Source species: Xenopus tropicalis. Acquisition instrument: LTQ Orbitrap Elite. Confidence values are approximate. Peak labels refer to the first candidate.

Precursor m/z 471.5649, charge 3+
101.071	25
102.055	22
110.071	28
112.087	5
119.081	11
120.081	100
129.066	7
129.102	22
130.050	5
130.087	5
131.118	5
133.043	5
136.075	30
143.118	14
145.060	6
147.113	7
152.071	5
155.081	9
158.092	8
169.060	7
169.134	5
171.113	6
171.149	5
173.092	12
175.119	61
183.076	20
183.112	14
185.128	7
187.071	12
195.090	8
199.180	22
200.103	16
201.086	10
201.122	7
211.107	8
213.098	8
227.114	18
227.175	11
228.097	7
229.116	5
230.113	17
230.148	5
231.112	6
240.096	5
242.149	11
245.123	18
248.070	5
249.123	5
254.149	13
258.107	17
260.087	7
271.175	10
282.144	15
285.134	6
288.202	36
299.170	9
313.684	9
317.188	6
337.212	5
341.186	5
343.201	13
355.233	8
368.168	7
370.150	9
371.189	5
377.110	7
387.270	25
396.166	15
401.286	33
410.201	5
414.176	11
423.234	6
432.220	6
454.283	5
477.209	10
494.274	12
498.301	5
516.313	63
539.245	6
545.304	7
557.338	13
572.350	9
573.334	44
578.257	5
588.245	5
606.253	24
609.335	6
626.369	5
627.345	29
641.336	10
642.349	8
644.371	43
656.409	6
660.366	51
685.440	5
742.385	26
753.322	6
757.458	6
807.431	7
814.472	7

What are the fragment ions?
Imm-E 102.055
Imm-R-NH3 112.087
Imm-F 120.081
Imm-C(cam) 133.043
y1-NH3 158.092
y1 175.119
b2 230.148
SGD internal 260.087
y2-NH3 271.175
y2 288.202
b3-H2O 299.170
SC[Carbamidomethyl]E internal 377.110
y3 401.286
b4 477.209
y4-H2O 498.301
y4 516.313
y5 573.334
a5 578.257
b5-H2O 588.245
b5 606.253
y6-H2O 642.349
y6 660.366
b6 753.322
y7 807.431

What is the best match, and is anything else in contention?
KTSC[Carbamidomethyl]EFSGDILR (confidence 99%)

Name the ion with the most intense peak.
The peak at m/z 120.081 comes from Imm-F, that is, the immonium ion of phenylalanine.

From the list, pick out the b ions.
b2, b4, b5 and b6.